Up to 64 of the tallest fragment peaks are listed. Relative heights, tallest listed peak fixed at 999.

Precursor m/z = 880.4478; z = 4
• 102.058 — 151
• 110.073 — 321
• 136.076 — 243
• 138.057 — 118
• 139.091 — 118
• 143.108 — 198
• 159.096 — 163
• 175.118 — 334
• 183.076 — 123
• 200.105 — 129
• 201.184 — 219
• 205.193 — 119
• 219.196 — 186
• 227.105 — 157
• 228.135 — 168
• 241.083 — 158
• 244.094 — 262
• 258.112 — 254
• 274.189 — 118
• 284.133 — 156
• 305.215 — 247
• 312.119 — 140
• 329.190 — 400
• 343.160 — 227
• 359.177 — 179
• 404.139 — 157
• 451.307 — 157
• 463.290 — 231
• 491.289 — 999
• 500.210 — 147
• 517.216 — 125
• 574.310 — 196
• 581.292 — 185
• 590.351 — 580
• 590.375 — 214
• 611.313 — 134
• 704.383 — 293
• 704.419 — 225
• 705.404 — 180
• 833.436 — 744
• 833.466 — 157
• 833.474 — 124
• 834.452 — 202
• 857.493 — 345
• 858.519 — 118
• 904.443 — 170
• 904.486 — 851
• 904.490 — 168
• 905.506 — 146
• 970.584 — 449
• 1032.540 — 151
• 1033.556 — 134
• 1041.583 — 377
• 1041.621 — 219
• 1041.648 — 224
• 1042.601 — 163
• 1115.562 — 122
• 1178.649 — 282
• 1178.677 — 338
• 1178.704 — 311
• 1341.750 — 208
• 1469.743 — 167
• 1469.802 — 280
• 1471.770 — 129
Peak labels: 491.29 b1 | 904.49 b5 | 833.44 b4 | 590.35 b2 | 970.58 y8 | 857.49 y7 | 1178.68 y10 | 175.12 y1 | 110.07 imm. H | 1469.80 y12 | 244.09 int(NE) | 305.22 whole tag | 136.08 imm. Y | 463.29 a1 | 343.16 int(VNE) | 1041.62 y9 | 1341.75 y11 | 574.31 y4 | 359.18 int(NIM) | 228.14 int(NI) | 404.14 int(SSDN) | 1032.54 b6 | 200.11 int(AQ) | 1115.56 b27+++ | 274.19 y2
Putative peptide: [iTRAQ8plex]-WVNEAQEAASSDNIMVQYHALGLLYHVR [99%]
Mods: an iTRAQ 8-plex tag on the N-terminus; Formula: C150[13C]7H240N43[15N]O46S; Theoretical neutral mass: 3517.7719 Da; Error: -2.8 ppm; Share of listed intensity explained: 53%; Bonds covered: 14 of 27; Taxon: Felis catus; Order not fixed by the main ion series: N3-E4, E7-V16, G22-L24, Y25-H26

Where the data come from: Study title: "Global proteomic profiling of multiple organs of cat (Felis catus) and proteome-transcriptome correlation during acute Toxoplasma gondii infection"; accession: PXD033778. The sample was sourced from Felis catus. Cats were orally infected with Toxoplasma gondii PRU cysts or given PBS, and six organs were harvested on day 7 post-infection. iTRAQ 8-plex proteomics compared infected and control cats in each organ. Sample details: time: 7 days post-infection. The protease here was trypsin. Analysis was carried out on TripleTOF 5600.